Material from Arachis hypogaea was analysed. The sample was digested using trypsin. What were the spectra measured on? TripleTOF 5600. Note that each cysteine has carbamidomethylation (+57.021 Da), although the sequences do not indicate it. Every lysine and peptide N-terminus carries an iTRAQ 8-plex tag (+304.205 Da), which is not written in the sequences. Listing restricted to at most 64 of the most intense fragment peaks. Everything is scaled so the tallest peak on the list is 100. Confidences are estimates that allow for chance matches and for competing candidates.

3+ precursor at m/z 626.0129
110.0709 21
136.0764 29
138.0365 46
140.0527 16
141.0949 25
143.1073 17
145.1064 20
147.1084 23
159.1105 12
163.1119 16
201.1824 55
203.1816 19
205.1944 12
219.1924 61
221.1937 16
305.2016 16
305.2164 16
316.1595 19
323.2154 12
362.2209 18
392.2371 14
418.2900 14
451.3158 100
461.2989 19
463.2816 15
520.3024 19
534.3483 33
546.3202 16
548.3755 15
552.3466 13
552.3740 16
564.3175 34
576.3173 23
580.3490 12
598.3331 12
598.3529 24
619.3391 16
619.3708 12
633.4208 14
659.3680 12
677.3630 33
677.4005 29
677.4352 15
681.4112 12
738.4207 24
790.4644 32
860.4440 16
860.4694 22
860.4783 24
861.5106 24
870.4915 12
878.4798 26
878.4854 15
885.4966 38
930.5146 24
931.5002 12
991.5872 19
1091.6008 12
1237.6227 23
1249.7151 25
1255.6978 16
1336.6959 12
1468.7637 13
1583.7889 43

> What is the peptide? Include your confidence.
SATINSIFGETK
Probability: 99%
Alternatives: -

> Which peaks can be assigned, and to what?
451.3158 -> y1, 885.4966 -> y5, 534.3483 -> y2-H2O, 677.4005 -> b4, 860.4783 -> b6-H2O, 738.4207 -> y4, 991.5872 -> b7, 552.3740 -> y2, 546.3202 -> b3-H2O, 463.2816 -> b2, 878.4854 -> b6, 392.2371 -> b1, 681.4112 -> y3